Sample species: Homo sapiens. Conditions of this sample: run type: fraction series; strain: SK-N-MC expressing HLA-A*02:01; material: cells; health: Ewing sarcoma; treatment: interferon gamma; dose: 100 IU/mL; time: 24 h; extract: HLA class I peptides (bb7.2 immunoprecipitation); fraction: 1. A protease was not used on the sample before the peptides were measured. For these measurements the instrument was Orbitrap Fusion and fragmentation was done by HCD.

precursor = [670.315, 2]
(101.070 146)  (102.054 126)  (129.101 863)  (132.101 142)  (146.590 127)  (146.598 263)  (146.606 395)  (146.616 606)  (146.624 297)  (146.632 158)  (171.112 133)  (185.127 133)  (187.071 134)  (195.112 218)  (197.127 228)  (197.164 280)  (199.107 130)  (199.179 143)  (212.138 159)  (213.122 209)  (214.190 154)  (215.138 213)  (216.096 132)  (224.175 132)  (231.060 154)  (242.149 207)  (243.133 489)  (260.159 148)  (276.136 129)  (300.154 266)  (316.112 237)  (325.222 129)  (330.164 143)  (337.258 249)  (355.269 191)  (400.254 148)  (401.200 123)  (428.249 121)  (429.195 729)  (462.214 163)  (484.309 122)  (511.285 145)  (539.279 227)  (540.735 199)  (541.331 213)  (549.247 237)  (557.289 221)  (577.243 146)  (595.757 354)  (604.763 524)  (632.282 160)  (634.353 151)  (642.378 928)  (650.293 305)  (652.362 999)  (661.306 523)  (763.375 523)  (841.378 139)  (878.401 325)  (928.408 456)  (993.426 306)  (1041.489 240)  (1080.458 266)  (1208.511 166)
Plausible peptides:
#1 KM(+15.99)WSTIDDSQI - confident
Modified residues: oxidation on M2
Molecular formula: C57H90N14O21S
Bond coverage: 9 of 10
Neutral mass: 1338.615 Da
Assigned peaks: 101.07 is imm(Q) | 132.10 is y1 | 212.14 is b2-CH4SO | 242.15 is y2-H2O | 243.13 is y2-NH3 | 260.16 is y2 | 276.14 is b2 | 330.16 is y3-NH3 | 462.21 is b3 | 540.74 is b9 2+ | 549.25 is b4 | 577.24 is y5 | 595.76 is b10-H2O 2+ | 604.76 is b10 2+ | 632.28 is b5-H2O | 650.29 is b5 | 661.31 is p-H2O 2+ | 763.38 is b6 | 878.40 is b7 | 993.43 is b8 | 1080.46 is b9 | 1208.51 is b10